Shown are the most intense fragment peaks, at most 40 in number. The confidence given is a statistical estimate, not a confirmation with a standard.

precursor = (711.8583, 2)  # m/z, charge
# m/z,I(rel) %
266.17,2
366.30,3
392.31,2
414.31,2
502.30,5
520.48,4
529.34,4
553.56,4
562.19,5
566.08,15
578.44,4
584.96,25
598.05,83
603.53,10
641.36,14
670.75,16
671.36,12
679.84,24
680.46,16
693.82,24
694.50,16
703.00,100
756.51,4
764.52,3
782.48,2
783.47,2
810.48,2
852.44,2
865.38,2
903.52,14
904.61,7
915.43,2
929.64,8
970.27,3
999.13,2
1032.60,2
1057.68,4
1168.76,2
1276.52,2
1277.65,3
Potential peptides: none found
Observed mass: 1421.702 Da

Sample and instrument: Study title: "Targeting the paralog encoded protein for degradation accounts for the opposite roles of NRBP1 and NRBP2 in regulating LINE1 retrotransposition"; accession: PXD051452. Biological source: Homo sapiens. The study asks how the paralogous pseudokinases NRBP1 and NRBP2 regulate LINE1 retrotransposition. Endogenous NRBP1/2 was immunoprecipitated from MCF-7 cells with an antibody recognising both proteins and compared with a normal rabbit IgG control, in three replicates, to define the interactome. The sample: strain: MCF-7; material: cells; extract: immunoprecipitate, in-gel trypsin digest. Proteins were subjected to digestion with trypsin. Fragments were measured at unit resolution, so match them within 0.5 m/z.